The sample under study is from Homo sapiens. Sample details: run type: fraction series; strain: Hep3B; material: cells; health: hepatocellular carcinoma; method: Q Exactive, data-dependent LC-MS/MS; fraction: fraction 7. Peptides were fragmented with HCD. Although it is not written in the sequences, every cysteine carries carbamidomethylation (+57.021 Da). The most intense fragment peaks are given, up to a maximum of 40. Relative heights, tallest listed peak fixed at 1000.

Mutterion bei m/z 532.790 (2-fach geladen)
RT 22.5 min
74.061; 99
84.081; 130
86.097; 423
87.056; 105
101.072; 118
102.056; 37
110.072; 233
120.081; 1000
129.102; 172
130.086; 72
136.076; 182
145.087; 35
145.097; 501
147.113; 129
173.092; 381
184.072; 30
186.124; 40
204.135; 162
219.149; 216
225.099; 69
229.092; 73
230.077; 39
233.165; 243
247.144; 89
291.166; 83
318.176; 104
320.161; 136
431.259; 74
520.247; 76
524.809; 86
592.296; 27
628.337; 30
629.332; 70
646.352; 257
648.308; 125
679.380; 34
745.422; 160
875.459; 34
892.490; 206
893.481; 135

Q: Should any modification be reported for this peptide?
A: No, none.

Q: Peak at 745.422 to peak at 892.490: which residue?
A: The residue mass of phenylalanine (F) is 147.068, which matches the gap of 147.068.

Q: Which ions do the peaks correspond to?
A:
y1 +K 147.113
y2 +G 204.135
y3 +N 318.176
y4 +L 431.259
y6 +NT 646.352
y7 +V 745.422
y8 +F 892.490
b2 +TA 173.092
b3 +F 320.161
y1-H2O 129.102
y1-NH3 130.086
y2-H2O 186.124
y6-H2O 628.337
y6-NH3 629.332
y8-NH3 875.459
a1 74.061
a2 145.097
FV-CO internal 219.149
FV internal 247.144
imm(K-NH3) 84.081
imm(L/I) 86.097
imm(N) 87.056
imm(F) 120.081

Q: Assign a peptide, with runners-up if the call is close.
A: TAFVNTLNGK
Posterior probability: 99%

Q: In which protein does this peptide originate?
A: Putative PIP5K1A and PSMD4-like protein (PIPSL, A2A3N6), residues 639 to 648 (other genes whose proteins hold it: 1).

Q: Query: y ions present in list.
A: y1, y2, y3, y4, y6, y7 and y8.